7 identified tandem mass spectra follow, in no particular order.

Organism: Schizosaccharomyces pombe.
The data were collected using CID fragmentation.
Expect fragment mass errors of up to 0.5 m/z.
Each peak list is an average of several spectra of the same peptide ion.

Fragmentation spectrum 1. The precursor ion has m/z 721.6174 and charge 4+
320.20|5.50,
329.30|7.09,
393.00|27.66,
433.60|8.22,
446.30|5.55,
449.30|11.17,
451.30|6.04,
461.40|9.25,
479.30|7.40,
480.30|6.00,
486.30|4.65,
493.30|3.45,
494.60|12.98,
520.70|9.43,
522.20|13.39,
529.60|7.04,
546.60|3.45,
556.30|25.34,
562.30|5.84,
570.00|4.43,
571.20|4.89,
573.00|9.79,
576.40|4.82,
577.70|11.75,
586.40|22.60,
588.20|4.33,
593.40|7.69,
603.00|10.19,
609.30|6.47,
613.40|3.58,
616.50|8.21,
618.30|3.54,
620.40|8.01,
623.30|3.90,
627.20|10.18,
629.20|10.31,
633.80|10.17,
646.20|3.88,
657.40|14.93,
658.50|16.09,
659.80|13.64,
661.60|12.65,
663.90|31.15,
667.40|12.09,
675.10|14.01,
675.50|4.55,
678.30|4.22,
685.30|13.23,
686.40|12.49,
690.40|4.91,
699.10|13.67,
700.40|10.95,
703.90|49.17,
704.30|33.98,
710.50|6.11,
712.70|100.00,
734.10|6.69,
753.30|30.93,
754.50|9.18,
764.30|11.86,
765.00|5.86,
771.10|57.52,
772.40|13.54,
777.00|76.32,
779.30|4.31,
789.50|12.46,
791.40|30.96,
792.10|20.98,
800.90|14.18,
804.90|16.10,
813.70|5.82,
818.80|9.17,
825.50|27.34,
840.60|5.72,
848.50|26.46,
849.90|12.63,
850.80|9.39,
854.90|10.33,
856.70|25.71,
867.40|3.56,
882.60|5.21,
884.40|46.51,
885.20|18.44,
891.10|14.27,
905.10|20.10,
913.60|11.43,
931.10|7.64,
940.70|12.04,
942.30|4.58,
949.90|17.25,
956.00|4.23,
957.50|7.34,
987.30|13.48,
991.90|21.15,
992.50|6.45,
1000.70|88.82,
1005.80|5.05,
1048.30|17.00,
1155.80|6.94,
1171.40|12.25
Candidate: VDTM[+15.9949]IVQAIALLDDLDKELNTYAM[+15.9949]R (almost certain)
Mods: oxidation on M4 and oxidation on M24 | Intensity explained: 21%
Fragment matches: {"393.00": "y3", "556.30": "y4", "576.40": "b5", "657.40": "y5 or b6-H2O", "675.50": "b6", "700.40": "b13++", "771.10": "y6", "867.40": "y7-NH3", "884.40": "y7", "913.60": "y15++", "987.30": "b9", "1000.70": "b18++"}

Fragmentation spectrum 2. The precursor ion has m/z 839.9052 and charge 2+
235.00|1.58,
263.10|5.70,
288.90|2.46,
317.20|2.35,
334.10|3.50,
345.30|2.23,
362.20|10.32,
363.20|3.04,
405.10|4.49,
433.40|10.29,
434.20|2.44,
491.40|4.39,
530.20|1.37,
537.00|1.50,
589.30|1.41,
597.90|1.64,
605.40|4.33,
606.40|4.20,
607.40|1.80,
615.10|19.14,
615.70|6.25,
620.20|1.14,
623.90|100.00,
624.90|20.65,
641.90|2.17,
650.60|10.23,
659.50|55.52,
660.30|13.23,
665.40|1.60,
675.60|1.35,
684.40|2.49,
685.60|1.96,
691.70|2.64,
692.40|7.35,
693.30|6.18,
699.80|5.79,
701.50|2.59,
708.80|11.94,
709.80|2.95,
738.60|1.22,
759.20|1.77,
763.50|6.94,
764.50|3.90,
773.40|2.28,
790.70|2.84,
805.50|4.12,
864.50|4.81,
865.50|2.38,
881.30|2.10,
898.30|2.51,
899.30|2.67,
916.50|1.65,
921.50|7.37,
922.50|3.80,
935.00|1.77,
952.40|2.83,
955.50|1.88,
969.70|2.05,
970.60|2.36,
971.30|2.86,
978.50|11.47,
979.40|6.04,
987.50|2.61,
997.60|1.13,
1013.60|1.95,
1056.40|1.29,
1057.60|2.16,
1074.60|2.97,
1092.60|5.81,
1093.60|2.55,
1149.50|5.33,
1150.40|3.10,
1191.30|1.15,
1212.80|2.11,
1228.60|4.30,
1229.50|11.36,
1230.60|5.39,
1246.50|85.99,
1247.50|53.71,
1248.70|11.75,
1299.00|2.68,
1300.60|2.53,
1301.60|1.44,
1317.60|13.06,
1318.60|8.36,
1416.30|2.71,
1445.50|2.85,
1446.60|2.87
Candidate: VYVAPGNGGTASNGAESK (almost certain)
Mods: none | Intensity explained: 75%
Fragment matches: {"263.10": "b2", "362.20": "b3", "433.40": "b4", "491.40": "y5", "605.40": "y6", "615.10": "y14-H2O++", "623.90": "y14++", "650.60": "y15-H2O++", "659.50": "y15++", "684.40": "b7-NH3", "692.40": "y7", "701.50": "b7", "708.80": "y16++", "763.50": "y8", "764.50": "y8 isotope", "864.50": "y9", "865.50": "y9 isotope", "916.50": "b10", "921.50": "y10", "922.50": "y10 isotope", "970.60": "b11-NH3", "978.50": "y11", "979.40": "y11 isotope", "987.50": "b11", "1057.60": "b12-NH3", "1092.60": "y12", "1093.60": "y12 isotope", "1149.50": "y13", "1150.40": "y13 isotope", "1229.50": "y14-NH3", "1230.60": "y14-NH3 isotope", "1246.50": "y14", "1247.50": "y14 isotope", "1300.60": "y15-NH3", "1301.60": "y15-NH3 isotope", "1317.60": "y15", "1318.60": "y15 isotope"}

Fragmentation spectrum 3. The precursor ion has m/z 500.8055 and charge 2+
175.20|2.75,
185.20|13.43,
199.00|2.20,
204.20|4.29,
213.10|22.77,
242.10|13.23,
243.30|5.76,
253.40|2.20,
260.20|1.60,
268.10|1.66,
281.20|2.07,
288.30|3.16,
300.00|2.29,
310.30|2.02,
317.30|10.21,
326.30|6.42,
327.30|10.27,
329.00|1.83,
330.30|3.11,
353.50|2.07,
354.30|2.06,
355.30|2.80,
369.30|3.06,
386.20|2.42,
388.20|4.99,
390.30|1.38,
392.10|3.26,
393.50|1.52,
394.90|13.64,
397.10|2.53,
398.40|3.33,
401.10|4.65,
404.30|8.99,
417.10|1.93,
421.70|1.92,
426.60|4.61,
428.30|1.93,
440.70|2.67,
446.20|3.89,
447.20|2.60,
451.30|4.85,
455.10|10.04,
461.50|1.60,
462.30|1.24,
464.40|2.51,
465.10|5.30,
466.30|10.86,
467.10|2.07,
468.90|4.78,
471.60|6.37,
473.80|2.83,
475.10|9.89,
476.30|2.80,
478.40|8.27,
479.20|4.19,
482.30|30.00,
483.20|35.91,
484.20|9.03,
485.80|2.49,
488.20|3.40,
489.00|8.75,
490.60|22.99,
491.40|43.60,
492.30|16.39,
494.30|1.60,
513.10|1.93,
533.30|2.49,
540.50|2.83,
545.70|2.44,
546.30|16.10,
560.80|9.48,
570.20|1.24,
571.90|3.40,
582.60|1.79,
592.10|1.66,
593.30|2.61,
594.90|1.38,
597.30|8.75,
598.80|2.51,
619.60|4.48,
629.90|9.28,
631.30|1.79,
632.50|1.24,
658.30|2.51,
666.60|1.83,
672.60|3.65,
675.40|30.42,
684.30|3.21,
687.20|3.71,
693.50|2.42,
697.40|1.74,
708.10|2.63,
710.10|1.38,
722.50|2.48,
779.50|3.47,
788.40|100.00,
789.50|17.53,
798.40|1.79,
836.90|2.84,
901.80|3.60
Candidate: VLLEAASLGK (almost certain)
Mods: none | Intensity explained: 47%
Fragment matches: {"185.20": "a2", "204.20": "y2", "213.10": "b2", "317.30": "y3", "326.30": "b3", "394.90": "y8++", "404.30": "y4", "455.10": "b4", "475.10": "y5", "476.30": "y5 isotope", "491.40": "parent-H2O++", "546.30": "y6", "597.30": "b6", "658.30": "y7-NH3", "675.40": "y7", "684.30": "b7", "779.50": "b8-H2O", "788.40": "y8", "789.50": "y8 isotope"}

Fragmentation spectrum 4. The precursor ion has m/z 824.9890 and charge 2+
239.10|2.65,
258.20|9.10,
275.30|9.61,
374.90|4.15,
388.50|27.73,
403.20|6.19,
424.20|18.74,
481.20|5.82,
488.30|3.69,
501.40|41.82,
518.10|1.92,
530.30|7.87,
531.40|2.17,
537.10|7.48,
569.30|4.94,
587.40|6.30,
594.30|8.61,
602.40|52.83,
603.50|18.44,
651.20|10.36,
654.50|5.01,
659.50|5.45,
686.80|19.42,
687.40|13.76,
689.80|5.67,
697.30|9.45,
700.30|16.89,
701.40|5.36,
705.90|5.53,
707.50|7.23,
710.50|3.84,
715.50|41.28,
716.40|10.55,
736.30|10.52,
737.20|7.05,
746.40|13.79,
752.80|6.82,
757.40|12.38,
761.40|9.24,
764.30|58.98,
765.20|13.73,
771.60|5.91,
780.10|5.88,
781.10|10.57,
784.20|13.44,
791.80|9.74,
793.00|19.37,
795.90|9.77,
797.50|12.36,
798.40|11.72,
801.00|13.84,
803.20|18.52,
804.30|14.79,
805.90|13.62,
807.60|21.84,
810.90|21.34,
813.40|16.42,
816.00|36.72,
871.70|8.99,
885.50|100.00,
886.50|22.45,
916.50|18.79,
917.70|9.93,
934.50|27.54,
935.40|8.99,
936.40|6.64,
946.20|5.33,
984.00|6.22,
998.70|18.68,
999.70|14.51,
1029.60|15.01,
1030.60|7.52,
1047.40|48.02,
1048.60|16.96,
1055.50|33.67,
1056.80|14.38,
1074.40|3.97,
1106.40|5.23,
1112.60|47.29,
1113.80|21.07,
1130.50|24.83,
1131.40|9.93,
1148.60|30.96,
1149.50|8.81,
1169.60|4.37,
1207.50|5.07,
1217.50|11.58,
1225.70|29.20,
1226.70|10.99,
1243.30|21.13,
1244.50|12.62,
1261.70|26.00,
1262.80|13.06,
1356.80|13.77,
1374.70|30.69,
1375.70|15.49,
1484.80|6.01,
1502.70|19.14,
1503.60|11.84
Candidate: YIM[+15.9949]LGGLGLLTLIQK (almost certain)
Mods: oxidation on M3 | Intensity explained: 66%
Fragment matches: {"275.30": "y2", "424.20": "b3", "501.40": "y4", "537.10": "b4", "594.30": "b5", "602.40": "y5", "603.50": "y5 isotope", "651.20": "b6", "686.80": "y13++", "697.30": "y6-H2O", "715.50": "y6", "716.40": "y6 isotope", "746.40": "b7-H2O", "764.30": "b7", "765.20": "b7 isotope", "803.20": "b8-H2O", "816.00": "parent-H2O++", "885.50": "y8", "886.50": "y8 isotope", "916.50": "b9-H2O", "934.50": "b9", "935.40": "b9 isotope", "998.70": "y9", "999.70": "y9 isotope", "1029.60": "b10-H2O", "1030.60": "b10-H2O isotope", "1047.40": "b10", "1048.60": "b10 isotope", "1055.50": "y10", "1112.60": "y11", "1130.50": "b11-H2O", "1131.40": "b11-H2O isotope", "1148.60": "b11", "1149.50": "b11 isotope", "1225.70": "y12", "1226.70": "y12 isotope", "1261.70": "b12", "1262.80": "b12 isotope", "1356.80": "b13-H2O", "1374.70": "b13", "1375.70": "b13 isotope", "1484.80": "b14-H2O", "1502.70": "b14", "1503.60": "b14 isotope"}

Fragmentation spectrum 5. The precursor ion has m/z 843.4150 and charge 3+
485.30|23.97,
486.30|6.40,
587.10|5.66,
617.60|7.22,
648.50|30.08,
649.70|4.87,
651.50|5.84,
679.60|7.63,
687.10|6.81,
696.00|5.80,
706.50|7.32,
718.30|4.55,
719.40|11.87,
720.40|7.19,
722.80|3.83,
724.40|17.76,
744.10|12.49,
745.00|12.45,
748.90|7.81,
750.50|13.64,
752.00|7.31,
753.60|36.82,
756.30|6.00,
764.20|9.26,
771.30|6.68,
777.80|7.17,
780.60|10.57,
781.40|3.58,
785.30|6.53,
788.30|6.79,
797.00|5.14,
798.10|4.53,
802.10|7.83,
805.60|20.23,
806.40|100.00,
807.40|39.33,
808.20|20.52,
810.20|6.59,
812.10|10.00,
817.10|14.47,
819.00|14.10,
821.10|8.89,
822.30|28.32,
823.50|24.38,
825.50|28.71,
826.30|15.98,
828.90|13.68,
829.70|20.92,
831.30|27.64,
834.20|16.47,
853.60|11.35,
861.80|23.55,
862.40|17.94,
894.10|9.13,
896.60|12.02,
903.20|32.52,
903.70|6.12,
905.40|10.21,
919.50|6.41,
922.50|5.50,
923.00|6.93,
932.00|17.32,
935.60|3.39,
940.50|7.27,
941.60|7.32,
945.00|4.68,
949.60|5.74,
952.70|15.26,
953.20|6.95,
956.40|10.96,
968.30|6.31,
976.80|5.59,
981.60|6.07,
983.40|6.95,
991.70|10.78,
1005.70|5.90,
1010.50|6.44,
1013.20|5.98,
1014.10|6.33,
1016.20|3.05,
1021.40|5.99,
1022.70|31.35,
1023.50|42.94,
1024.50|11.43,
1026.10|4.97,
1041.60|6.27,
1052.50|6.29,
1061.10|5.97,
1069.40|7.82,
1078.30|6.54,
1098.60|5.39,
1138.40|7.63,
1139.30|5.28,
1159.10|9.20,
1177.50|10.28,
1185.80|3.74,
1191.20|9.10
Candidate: VYQSFVEGLDANDNGISAYPAGLK (almost certain)
Mods: none | Intensity explained: 43%
Fragment matches: {"485.30": "y5", "486.30": "y5 isotope", "648.50": "y6", "719.40": "y7", "720.40": "y7 isotope", "724.40": "b6", "753.60": "y15++", "805.60": "b15++", "806.40": "y8", "807.40": "y8 isotope", "861.80": "b16++", "894.10": "y18-H2O++", "896.60": "b17-H2O++", "903.20": "y18++", "905.40": "b17++", "919.50": "y9", "932.00": "b18-H2O++", "952.70": "y19++", "1022.70": "b19++", "1023.50": "b9", "1024.50": "b9 isotope", "1026.10": "y20++"}

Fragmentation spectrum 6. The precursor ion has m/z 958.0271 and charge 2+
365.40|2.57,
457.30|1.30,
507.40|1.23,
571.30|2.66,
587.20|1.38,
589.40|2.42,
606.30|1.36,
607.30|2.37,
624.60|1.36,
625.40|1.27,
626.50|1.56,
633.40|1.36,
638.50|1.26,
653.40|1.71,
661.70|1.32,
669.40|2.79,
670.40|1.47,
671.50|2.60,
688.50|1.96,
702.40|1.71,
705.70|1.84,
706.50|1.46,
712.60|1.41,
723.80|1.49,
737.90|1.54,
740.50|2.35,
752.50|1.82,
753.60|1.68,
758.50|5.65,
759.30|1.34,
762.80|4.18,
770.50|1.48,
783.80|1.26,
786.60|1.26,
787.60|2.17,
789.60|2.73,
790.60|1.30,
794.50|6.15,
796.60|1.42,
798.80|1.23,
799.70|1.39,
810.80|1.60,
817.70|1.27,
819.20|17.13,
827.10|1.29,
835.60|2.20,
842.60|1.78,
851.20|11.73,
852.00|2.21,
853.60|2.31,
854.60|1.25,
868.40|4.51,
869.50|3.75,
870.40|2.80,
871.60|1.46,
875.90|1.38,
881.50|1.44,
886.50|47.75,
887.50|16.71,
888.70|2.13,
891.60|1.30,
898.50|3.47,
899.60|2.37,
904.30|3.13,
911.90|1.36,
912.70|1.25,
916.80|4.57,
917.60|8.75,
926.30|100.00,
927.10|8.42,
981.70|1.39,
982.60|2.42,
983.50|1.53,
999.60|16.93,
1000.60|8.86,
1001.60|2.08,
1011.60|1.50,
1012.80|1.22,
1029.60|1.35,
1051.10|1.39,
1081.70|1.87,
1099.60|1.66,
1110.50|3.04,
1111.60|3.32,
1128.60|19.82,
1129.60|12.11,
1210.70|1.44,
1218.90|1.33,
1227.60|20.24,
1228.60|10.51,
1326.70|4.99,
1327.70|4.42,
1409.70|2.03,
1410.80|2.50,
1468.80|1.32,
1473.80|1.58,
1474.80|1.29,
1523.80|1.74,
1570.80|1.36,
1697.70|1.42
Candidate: TILNM[+15.9949]VVEIPRWTQAK (almost certain)
Mods: oxidation on M5 | Intensity explained: 43%
Fragment matches: {"571.30": "b5-H2O", "589.40": "b5", "787.60": "b7", "789.60": "y6", "790.60": "y6 isotope", "794.50": "y13++", "851.20": "y14++", "868.40": "y7-H2O", "886.50": "y7", "887.50": "y7 isotope", "898.50": "b8-H2O", "982.60": "y8-NH3", "983.50": "y8-NH3 isotope", "999.60": "y8", "1000.60": "y8 isotope", "1111.60": "y9-NH3", "1128.60": "y9", "1129.60": "y9 isotope", "1227.60": "y10", "1228.60": "y10 isotope", "1326.70": "y11", "1327.70": "y11 isotope"}

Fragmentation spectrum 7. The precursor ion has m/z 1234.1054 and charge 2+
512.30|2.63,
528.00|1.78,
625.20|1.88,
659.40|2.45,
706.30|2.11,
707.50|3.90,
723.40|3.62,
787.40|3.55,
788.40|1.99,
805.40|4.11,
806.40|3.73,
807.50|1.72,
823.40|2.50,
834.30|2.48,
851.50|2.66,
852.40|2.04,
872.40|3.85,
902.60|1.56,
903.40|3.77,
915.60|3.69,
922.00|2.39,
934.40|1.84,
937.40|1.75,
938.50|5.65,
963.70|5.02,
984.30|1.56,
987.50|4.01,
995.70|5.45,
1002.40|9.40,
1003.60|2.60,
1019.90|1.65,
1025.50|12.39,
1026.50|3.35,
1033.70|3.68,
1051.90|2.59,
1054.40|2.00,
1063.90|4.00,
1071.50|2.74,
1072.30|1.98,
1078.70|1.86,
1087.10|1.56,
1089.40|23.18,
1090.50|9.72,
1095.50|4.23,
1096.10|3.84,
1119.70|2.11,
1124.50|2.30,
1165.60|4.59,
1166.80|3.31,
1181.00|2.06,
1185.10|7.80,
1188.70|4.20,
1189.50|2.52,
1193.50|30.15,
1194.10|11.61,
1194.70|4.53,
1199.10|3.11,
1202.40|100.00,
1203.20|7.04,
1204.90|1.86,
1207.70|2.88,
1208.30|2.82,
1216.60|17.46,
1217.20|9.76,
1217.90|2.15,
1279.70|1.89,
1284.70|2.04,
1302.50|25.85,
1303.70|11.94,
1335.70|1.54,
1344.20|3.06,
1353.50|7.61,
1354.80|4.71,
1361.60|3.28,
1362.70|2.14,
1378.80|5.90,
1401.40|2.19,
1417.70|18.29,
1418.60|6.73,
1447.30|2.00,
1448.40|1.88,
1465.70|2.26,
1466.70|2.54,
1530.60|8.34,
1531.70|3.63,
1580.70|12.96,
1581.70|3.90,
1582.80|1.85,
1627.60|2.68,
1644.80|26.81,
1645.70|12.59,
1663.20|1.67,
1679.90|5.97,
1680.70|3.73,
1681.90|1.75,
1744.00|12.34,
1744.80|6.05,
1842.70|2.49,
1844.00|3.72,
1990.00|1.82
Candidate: YNSLFVVNIDNVSSQQM[+15.9949]HTVR (almost certain)
Mods: oxidation on M17 | Intensity explained: 42%
Fragment matches: {"512.30": "y4", "659.40": "y5", "706.30": "b6-H2O", "707.50": "b6-NH3", "787.40": "y6", "788.40": "y6 isotope", "805.40": "b7-H2O", "823.40": "b7", "872.40": "y15++", "915.60": "y7", "922.00": "y16++", "995.70": "y17++", "1002.40": "y8", "1003.60": "y8 isotope", "1033.70": "b9-NH3", "1071.50": "y9-H2O", "1072.30": "y9-H2O isotope", "1089.40": "y9", "1090.50": "y9 isotope", "1095.50": "y19++", "1165.60": "b10", "1188.70": "y10", "1189.50": "y10 isotope", "1279.70": "b11", "1284.70": "y11-H2O", "1302.50": "y11", "1303.70": "y11 isotope", "1361.60": "b12-NH3", "1362.70": "b12-NH3 isotope", "1378.80": "b12", "1417.70": "y12", "1418.60": "y12 isotope", "1465.70": "b13", "1466.70": "b13 isotope", "1530.60": "y13", "1531.70": "y13 isotope", "1644.80": "y14", "1645.70": "y14 isotope", "1744.00": "y15", "1744.80": "y15 isotope"}